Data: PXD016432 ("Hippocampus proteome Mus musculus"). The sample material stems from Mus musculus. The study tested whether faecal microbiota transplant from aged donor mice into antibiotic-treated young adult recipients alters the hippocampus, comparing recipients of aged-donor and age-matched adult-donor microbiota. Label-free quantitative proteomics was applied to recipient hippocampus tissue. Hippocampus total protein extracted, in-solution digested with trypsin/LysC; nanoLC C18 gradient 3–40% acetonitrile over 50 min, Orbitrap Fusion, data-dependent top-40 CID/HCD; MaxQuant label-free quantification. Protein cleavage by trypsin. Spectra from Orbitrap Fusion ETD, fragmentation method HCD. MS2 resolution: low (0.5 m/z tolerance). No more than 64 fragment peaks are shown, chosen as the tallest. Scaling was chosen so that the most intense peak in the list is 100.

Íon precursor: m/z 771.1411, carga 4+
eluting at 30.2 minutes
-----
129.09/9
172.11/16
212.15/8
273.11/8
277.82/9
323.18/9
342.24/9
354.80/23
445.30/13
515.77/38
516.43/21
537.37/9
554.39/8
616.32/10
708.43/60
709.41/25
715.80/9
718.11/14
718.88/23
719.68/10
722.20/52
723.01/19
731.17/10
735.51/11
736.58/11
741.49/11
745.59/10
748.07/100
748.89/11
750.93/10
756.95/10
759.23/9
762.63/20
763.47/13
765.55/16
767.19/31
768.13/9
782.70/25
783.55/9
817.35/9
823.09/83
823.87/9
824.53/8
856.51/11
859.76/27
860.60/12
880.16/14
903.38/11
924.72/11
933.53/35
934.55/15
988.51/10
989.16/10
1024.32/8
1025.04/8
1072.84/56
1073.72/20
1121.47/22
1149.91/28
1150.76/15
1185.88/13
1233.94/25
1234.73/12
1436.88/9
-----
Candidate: [Carbamyl]-QTSQQPAGPPAQQRPPPQGGPPQPGPGPQR (0.75)
Precursor neutral mass: 3080.535 Da
What each peak is:
ion	m/z
y22^3	748.07
y25^3	823.09
y7	708.43
y21^2	1072.84
y10^2	515.77
y9	933.53
y23^2	1149.91
y25^2	1233.94
y16^2	782.70
y7 13C	709.41
y7^2	354.80
y22^2	1121.47
b1	172.11
y9 13C	934.55
y18^2	924.72
b5	616.32
y19^2	988.51
b3-18	342.24
y5-17	537.37
y5^2	277.82
y21^3	715.80
y5	554.39
y20^2	1024.32
b2	273.11